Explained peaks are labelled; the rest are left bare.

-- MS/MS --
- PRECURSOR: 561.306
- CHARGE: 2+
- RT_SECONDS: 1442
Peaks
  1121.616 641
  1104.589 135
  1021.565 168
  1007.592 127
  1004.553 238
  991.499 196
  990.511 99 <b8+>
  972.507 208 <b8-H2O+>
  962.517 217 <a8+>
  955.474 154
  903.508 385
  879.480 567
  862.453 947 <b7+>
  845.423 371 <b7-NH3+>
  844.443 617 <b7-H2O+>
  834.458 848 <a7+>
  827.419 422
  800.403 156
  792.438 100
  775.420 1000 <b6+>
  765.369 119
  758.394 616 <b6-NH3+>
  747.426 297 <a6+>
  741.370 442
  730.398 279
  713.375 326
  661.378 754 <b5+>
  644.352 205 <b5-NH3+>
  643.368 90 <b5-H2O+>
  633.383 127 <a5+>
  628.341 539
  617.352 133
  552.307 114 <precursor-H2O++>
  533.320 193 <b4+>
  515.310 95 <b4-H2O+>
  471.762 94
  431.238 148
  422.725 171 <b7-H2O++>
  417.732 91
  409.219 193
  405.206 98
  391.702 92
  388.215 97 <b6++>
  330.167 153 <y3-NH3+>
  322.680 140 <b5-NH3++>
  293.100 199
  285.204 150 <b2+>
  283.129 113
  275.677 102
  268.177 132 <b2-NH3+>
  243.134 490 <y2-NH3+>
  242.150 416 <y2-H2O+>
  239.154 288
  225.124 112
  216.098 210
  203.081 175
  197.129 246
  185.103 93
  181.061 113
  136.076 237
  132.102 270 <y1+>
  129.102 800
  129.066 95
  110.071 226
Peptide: KRFTQNSQL
Est. probability: 99%
PTMs: none
Molecular formula: C48H80N16O15
Monoisotopic mass: 1120.5989 Da
Matched intensity: 50%
Bonds covered: 6 of 8
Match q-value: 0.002
Precursor neutral mass: 1120.597 Da

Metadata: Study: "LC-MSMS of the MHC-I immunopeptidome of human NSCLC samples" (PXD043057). Source species: Homo sapiens. Sample details: material: lung tumor tissue; clinical group: non-small cell lung carcinoma; extract: MHC class I immunoprecipitation (W6/32), eluted peptides. The peptides went into the measurement without being digested by a protease. Acquisition was done on orbitrap.